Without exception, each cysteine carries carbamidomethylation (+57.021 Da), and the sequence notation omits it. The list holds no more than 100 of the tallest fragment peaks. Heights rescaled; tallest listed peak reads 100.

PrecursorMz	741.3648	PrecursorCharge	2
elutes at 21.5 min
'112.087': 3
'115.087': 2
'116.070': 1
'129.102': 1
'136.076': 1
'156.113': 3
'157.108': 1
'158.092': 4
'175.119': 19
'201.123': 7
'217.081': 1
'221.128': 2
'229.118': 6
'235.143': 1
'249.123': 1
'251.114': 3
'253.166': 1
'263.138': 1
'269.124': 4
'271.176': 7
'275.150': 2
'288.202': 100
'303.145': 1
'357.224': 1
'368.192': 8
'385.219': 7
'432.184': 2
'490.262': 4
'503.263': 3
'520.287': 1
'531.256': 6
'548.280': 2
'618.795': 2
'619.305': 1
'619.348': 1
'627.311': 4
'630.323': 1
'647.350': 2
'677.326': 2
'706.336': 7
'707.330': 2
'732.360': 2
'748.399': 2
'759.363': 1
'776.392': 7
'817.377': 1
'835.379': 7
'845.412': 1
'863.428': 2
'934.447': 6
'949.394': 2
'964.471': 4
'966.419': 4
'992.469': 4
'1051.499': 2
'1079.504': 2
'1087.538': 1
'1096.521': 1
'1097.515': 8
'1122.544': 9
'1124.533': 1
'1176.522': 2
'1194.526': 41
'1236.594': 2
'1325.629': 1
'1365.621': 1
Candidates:
  VERYVESESDLR | 99%
Modifications: none | Formula: C62H100N18O24 | Theoretical neutral mass: 1480.7158 Da | Mass error: -0.5 ppm | Bonds covered: 10 of 11 | Measured neutral mass: 1480.715 Da | Order not fixed by the main ion series: V1-E2
Annotation: imm. R-NH3 112.087; imm. Y 136.076; y1-H2O 157.108; y1-NH3 158.092; y1 175.119; a2 201.123; internal ES 217.081; b2 229.118; internal YV-CO 235.143; internal YV 263.138; y2-NH3 271.176; y2 288.202; a3 357.224; b3-NH3 368.192; b3 385.219; y4 490.262; a4 520.287; b4-NH3 531.256; b4 548.280; y10-NH3^2+ 618.795; y5 619.305; y10^2+ 627.311; b5-NH3 630.323; b5 647.350; y6 706.336; precursor-H2O^2+ 732.360; a6 748.399; b6-NH3 759.363; b6 776.392; y7 835.379; b7-H2O 845.412; b7 863.428; y8 934.447; a8 964.471; b8 992.469; a9 1051.499; b9 1079.504; y9 1097.515; b10-H2O 1176.522; b10 1194.526; y10-NH3 1236.594; y11-NH3 1365.621

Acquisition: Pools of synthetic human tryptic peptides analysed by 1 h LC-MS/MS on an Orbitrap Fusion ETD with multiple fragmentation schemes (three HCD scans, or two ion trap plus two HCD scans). Sample conditions: run type: standard. Tandem mass spectra were obtained by HCD. Source: synthetic peptides.